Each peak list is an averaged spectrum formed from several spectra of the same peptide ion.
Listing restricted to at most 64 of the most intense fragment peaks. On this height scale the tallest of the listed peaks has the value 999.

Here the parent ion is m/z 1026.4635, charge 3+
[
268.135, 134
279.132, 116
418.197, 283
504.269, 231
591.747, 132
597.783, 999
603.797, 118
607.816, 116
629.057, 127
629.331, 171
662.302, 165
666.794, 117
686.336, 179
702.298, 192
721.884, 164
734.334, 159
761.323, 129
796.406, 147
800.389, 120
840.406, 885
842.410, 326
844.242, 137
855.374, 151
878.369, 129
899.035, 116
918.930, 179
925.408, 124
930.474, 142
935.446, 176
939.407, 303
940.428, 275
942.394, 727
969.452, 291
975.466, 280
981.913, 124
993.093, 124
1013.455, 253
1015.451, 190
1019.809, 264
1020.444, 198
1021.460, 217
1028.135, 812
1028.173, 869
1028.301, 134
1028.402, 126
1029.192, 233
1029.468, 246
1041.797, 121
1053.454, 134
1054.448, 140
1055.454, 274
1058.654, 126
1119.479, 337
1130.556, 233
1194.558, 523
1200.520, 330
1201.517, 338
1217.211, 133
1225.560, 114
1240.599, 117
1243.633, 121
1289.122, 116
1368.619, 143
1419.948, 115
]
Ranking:
1. ESDEHLGWVFPAAADEEPGAEPDPLN(deam)GAR 90%
Molecular formula: C134H193N35O49 | Share of listed intensity explained: 41% | Cleavages seen: 9 of 28 | Order not fixed by the main ion series: E1-H5, L6-V9, P11-A12, A13-E16, P18-A20, P22-L25, N26-R29
Identified fragments:
418.197: y4
591.747: b10-H2O 2+
597.783: y12 2+
662.302: y13 2+
840.406: y8
855.374: y17 2+
939.407: y19 2+
942.394: b17 2+
969.452: y9
981.913: b18-H2O 2+
1020.444: prec-H2O 3+
1053.454: b9
1054.448: b9 13C
1119.479: b21 2+
1194.558: y12
1200.520: b10
1201.517: b10 13C
1240.599: y24 2+
1368.619: b12

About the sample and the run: The material is from Zea mays. Fragmentation was carried out by CID.